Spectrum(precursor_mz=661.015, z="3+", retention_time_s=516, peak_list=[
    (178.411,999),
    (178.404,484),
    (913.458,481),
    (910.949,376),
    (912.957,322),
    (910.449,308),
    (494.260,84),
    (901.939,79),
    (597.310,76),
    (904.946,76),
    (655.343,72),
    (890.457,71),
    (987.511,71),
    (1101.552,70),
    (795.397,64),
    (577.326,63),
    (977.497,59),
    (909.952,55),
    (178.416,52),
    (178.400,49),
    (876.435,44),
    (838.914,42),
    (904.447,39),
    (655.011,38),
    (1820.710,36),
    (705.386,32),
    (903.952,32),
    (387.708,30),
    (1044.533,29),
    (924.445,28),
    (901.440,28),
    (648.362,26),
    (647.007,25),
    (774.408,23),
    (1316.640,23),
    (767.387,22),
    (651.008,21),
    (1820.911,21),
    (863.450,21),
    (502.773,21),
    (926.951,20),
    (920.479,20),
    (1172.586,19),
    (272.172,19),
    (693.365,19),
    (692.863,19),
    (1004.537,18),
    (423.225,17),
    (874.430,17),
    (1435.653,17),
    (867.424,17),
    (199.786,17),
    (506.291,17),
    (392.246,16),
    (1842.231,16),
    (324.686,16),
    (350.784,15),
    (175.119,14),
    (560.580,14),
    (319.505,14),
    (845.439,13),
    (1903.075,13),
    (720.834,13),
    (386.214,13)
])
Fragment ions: 175.12 (y1+ +R), 272.17 (y2+ +P), 386.21 (y4+ +GG), 597.31 (y6+ +PN), 1004.54 (y10+), 502.77 (y10++), 795.40 (y19++), 392.25 (b1+ +[+304.2071]-S), 506.29 (b3+ +GG), 577.33 (b4+ +A), 648.36 (b5+ +A), 705.39 (b6+ +G), 863.45 (b8+ +SA), 920.48 (b9+ +G), 977.50 (b10+ +G), 692.86 (b14++), 890.46 (y9-NH3+), 987.51 (y10-NH3+), 494.26 (y10-NH3++), 1044.53 (y11-NH3+), 1101.55 (y12-NH3+), 1172.59 (y13-NH3+), 1316.64 (y15-NH3+), 774.41 (b7-H2O+), 845.44 (b8-H2O+), 655.01 (precursor-H2O+++), 655.34 (precursor-NH3+++), 693.37 (b14++ isotope)
Call: [+304.2071]-SGGAAGSAGGPPGRPNGGPR, 99%
Modified residues: a TMTpro tag on the N-terminus; Molecular formula: C75[13C]7H134N28[15N]2O27; Protein match: Homeobox protein Hox-B4 (HOXB4, P17483); Location: 230-249; Taxon: Homo sapiens

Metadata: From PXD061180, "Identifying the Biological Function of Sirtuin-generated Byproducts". Sample from Homo sapiens. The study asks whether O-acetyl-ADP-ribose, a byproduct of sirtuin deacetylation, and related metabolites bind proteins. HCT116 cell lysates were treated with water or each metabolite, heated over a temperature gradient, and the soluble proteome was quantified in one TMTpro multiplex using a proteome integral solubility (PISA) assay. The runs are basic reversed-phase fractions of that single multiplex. For digestion, trypsin was used. Fragmentation was carried out by HCD, with Orbitrap Fusion Lumos as the instrument.